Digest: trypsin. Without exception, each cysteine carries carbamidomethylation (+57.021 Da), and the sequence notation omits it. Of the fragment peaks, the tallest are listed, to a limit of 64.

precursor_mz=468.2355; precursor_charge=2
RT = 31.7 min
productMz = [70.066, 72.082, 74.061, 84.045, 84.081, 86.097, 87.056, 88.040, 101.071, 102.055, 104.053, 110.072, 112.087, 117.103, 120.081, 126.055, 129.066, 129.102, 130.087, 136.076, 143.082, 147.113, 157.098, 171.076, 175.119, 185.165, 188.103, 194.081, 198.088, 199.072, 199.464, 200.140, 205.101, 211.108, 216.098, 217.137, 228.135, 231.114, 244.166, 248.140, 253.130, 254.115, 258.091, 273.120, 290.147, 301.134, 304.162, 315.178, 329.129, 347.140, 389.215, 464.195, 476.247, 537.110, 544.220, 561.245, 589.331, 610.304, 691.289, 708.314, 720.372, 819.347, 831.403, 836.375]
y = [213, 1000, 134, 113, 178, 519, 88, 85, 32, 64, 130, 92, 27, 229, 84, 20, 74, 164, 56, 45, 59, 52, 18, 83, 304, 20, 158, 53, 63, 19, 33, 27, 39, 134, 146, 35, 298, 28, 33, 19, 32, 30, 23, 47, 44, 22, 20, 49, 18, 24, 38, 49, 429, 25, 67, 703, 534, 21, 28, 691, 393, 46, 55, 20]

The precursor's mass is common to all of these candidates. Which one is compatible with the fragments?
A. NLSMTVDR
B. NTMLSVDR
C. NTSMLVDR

B = NTMLSVDR.

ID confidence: 0.99
Assigned peaks:
mz,ion
175.119,y1
290.147,y2
389.215,y3
476.247,y4
589.331,y5
720.372,y6
216.098,b2
347.140,b3
273.120,y2-NH3
198.088,b2-H2O
199.072,b2-NH3
329.129,b3-H2O
87.056,a1
188.103,a2
72.082,imm V
74.061,imm T
86.097,imm L/I
88.040,imm D
104.053,imm M
112.087,imm R-NH3